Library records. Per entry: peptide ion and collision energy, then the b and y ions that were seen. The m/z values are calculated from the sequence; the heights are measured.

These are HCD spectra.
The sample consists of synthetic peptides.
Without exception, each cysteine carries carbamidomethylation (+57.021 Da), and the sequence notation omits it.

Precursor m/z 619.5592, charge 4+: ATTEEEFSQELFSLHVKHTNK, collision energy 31
147.1128 ... 133 (y1), 173.0921 ... 286 (b2), 261.1557 ... 135 (y2), 362.2034 ... 129 (y3), 403.1823 ... 52 (b4),
404.2279 ... 58 (y10+++), 432.2459 ... 71 (y7++), 488.7880 ... 68 (y8++), 499.2623 ... 228 (y4), 532.2249 ... 72 (b5),
532.3040 ... 359 (y9++), 605.8382 ... 999 (y10++), 627.3573 ... 162 (y5), 661.2675 ... 184 (b6), 662.3802 ... 728 (y11++),
726.4257 ... 93 (y6), 726.9016 ... 848 (y12++), 790.9308 ... 275 (y13++), 834.4468 ... 390 (y14++), 863.4846 ... 130 (y7),
907.9810 ... 133 (y15++), 972.5023 ... 96 (y16++), 1037.0237 ... 88 (y17++)

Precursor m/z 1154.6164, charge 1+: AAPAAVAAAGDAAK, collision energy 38
143.0815 ... 61 (b2), 147.1128 ... 88 (y1), 218.1499 ... 124 (y2), 240.1343 ... 999 (b3), 289.1870 ... 167 (y3),
311.1714 ... 480 (b4), 382.2085 ... 525 (b5), 404.2140 ... 72 (y4), 461.2354 ... 169 (y5), 481.2769 ... 418 (b6),
532.2725 ... 181 (y6), 552.3140 ... 212 (b7), 603.3097 ... 166 (y7), 623.3511 ... 80 (b8), 674.3468 ... 121 (y8),
773.4152 ... 39 (y9), 844.4523 ... 25 (y10), 1012.5422 ... 48 (y12)

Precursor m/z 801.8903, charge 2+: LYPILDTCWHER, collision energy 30
175.1190 ... 68 (y1), 277.1547 ... 106 (b2), 304.1616 ... 39 (y2), 374.2074 ... 58 (b3), 441.2205 ... 64 (y3),
444.6927 ... 17 (y6++), 502.2061 ... 15 (y7++), 558.7482 ... 154 (y8++), 615.2902 ... 81 (y9++), 627.2997 ... 73 (y4),
663.8166 ... 999 (y10++), 745.3483 ... 94 (y11++), 787.3304 ... 70 (y5), 888.3781 ... 246 (y6), 1003.4050 ... 389 (y7),
1116.4891 ... 593 (y8), 1229.5731 ... 124 (y9), 1326.6260 ... 331 (y10)

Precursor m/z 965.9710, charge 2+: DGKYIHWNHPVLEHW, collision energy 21
342.1561 ... 270 (y2), 464.2140 ... 101 (b4), 471.1987 ... 120 (y3), 577.2980 ... 251 (b5), 584.2827 ... 145 (y4),
714.3569 ... 207 (b6), 780.4039 ... 301 (y6), 815.8993 ... 100 (y12++), 863.9261 ... 999 (b14++), 879.9468 ... 114 (y13++),
900.4363 ... 123 (b7), 908.4575 ... 924 (y14++), 917.4628 ... 116 (y7), 1014.4792 ... 105 (b8), 1031.5057 ... 150 (y8),
1151.5381 ... 230 (b9), 1217.5851 ... 129 (y9), 1354.6439 ... 112 (y10)

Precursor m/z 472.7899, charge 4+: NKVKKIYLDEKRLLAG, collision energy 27
147.0764 ... 132 (y2), 200.1394 ... 8 (b5+++), 243.1452 ... 84 (b2), 260.1605 ... 12 (y3), 299.7054 ... 121 (b5++),
329.2239 ... 118 (y6++), 342.2136 ... 85 (b3), 356.2474 ... 90 (b6++), 393.2240 ... 15 (y10+++), 393.7452 ... 999 (y7++),
430.9187 ... 28 (y11+++), 437.7791 ... 44 (b7++), 451.2587 ... 44 (y8++), 470.3085 ... 36 (b4), 473.6170 ... 147 (y12+++),
494.3211 ... 30 (b8++), 505.9717 ... 23 (b12+++), 507.8008 ... 113 (y9++), 516.3154 ... 65 (y13+++), 529.3456 ... 60 (y5),
543.6664 ... 40 (b13+++), 549.3382 ... 308 (y14+++), 551.8346 ... 592 (b9++), 581.3611 ... 166 (b14+++), 589.3324 ... 372 (y10++),
592.0365 ... 115 (y15+++), 598.4035 ... 29 (b5), 605.0401 ... 114 (b15+++), 616.3559 ... 44 (b10++), 645.8745 ... 241 (y11++),
657.4406 ... 28 (y6), 709.9219 ... 108 (y12++), 711.4875 ... 11 (b6), 773.9694 ... 30 (y13++), 786.4832 ... 25 (y7),
901.5101 ... 26 (y8), 1014.5942 ... 18 (y9)

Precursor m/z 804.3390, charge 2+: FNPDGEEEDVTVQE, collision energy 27
148.0604 ... 115 (y1), 262.1186 ... 317 (b2), 276.1190 ... 999 (y2), 375.1874 ... 149 (y3), 474.1983 ... 17 (b4),
476.2351 ... 154 (y4), 660.2624 ... 161 (b6), 789.3050 ... 66 (b7), 918.3476 ... 103 (b8), 948.4156 ... 20 (y8),
1033.3745 ... 186 (b9), 1132.4429 ... 289 (b10), 1233.4906 ... 154 (b11), 1332.5590 ... 103 (b12), 1346.5594 ... 66 (y12)

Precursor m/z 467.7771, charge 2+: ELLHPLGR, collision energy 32
175.1190 ... 39 (y1), 221.6423 ... 22 (y4++), 232.1404 ... 29 (y2), 243.1339 ... 139 (b2), 290.1717 ... 217 (y5++),
345.2245 ... 30 (y3), 346.7137 ... 37 (y6++), 356.2180 ... 6 (b3), 403.2558 ... 22 (y7++), 442.2773 ... 999 (y4),
493.2769 ... 36 (b4), 579.3362 ... 250 (y5), 590.3297 ... 2 (b5), 692.4202 ... 131 (y6), 760.4352 ... 2 (b7),
805.5043 ... 6 (y7)

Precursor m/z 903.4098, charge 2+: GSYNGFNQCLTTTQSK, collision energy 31
145.0608 ... 39 (b2), 147.1128 ... 148 (y1), 234.1448 ... 505 (y2), 308.1241 ... 46 (b3), 362.2034 ... 350 (y3),
422.1670 ... 69 (b4), 463.2511 ... 687 (y4), 479.1885 ... 173 (b5), 564.2988 ... 759 (y5), 626.2569 ... 43 (b6),
665.3464 ... 999 (y6), 740.2998 ... 57 (b7), 749.8514 ... 24 (y13++), 778.4305 ... 551 (y7), 868.3584 ... 58 (b8),
938.4612 ... 933 (y8), 1028.3890 ... 26 (b9), 1066.5198 ... 450 (y9), 1180.5626 ... 979 (y10), 1327.6311 ... 262 (y11),
1384.6526 ... 530 (y12), 1498.6954 ... 153 (y13)

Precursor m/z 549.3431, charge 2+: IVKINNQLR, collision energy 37
175.1190 ... 560 (y1), 213.1598 ... 53 (b2), 288.2030 ... 36 (y2), 416.2616 ... 34 (y3), 443.2669 ... 366 (y7++),
454.3388 ... 39 (b4), 492.8011 ... 69 (y8++), 530.3045 ... 105 (y4), 644.3475 ... 747 (y5), 757.4315 ... 999 (y6),
885.5265 ... 743 (y7), 984.5949 ... 92 (y8)

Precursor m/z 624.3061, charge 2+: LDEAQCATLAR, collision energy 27
175.1190 ... 107 (y1), 229.1183 ... 519 (b2), 246.1561 ... 195 (y2), 346.1814 ... 11 (y6++), 358.1609 ... 332 (b3),
359.2401 ... 167 (y3), 410.2107 ... 98 (y7++), 429.1980 ... 229 (b4), 445.7293 ... 56 (y8++), 460.2878 ... 303 (y4),
510.2506 ... 99 (y9++), 531.3250 ... 378 (y5), 557.2566 ... 110 (b5), 567.7640 ... 53 (y10++), 691.3556 ... 999 (y6),
717.2872 ... 39 (b6), 788.3243 ... 28 (b7), 819.4141 ... 762 (y7), 889.3720 ... 22 (b8), 890.4512 ... 567 (y8),
1002.4561 ... 46 (b9), 1019.4938 ... 299 (y9), 1073.4932 ... 13 (b10), 1134.5208 ... 224 (y10)

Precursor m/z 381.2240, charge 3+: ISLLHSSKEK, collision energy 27
147.1128 ... 375 (y1), 201.1234 ... 269 (b2), 276.1554 ... 33 (y2), 314.2074 ... 29 (b3), 358.1903 ... 261 (y6++),
404.2504 ... 24 (y3), 414.7323 ... 194 (y7++), 471.2744 ... 137 (y8++), 491.2824 ... 56 (y4), 498.2797 ... 121 (b9++),
514.7904 ... 999 (y9++), 578.3144 ... 191 (y5), 715.3734 ... 200 (y6), 828.4574 ... 66 (y7)